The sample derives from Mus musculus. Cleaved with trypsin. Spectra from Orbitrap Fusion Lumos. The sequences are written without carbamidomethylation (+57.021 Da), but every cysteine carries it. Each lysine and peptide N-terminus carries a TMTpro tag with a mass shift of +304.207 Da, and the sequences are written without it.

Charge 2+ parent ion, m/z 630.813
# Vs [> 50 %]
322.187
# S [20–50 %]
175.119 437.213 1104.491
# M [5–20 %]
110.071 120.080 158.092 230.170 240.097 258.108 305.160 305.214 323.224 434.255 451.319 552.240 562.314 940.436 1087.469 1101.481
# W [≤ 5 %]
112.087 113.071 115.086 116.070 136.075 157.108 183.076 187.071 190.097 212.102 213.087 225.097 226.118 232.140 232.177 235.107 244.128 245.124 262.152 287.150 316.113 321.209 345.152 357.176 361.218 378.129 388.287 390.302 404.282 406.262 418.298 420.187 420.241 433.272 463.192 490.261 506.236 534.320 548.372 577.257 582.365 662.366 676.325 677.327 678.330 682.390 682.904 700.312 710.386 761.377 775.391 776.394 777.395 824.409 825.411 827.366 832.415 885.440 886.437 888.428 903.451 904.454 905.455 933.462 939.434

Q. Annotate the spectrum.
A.
- R-NH3 immonium, 112.087
- F immonium, 120.080
- y1-H2O, 157.108
- y1-NH3, 158.092
- y1, 175.119
- y2-NH3, 305.160
- tag ion, 305.214
- y2, 322.187
- FN[Deamidated]D internal, 378.129
- a1, 406.262
- y3-NH3, 420.187
- b1, 434.255
- y3, 437.213
- a2, 534.320
- y4, 552.240
- b2, 562.314
- b4, 824.409
- y6, 827.366
- b5, 939.434

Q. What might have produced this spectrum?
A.
1) EQFN[Deamidated]DFR (confidence 99%)

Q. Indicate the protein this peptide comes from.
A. Reticulocalbin-1 (Rcn1, Q05186), residues 244 to 250.

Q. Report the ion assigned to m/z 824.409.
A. The peak at m/z 824.409 belongs to b4, i.e. the first 4 residues (EQFN), charge 1+.

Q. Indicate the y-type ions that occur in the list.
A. y1, y2, y3, y4 and y6.